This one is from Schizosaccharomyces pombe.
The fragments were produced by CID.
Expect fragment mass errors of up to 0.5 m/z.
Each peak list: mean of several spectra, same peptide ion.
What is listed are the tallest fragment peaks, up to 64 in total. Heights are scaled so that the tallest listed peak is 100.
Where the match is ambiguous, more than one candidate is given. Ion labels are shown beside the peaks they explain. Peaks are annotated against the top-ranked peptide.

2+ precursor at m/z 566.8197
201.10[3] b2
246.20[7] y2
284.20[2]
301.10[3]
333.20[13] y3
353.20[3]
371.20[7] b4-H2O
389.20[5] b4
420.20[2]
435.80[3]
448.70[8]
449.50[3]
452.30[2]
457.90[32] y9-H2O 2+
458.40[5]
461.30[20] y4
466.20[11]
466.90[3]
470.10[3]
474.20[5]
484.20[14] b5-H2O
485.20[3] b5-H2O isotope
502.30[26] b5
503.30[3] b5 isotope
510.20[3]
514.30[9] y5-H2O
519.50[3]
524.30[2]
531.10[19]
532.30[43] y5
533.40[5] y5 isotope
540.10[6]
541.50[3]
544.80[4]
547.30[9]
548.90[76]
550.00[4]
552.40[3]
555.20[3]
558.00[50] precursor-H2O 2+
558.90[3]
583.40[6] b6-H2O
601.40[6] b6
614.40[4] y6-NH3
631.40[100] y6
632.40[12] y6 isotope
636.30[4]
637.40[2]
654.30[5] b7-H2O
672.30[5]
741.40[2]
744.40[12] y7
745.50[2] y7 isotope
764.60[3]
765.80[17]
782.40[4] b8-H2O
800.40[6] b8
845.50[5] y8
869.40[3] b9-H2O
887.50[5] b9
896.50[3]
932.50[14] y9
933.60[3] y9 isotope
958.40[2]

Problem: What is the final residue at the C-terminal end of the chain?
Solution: Arginine (R).

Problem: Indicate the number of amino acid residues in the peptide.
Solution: 11 residues.

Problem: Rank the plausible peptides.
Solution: ISSTIVAQSAR
Match probability: 99%
Not ruled out: none in contention

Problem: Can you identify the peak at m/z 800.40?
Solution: What appears at m/z 800.40 is b8, namely the first 8 residues (ISSTIVAQ), charge 1+.

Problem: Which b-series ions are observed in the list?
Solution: b2, b4, b5, b6, b8 and b9.

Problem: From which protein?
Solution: Acetyl-CoA carboxylase (cut6, P78820), residues 197 to 207.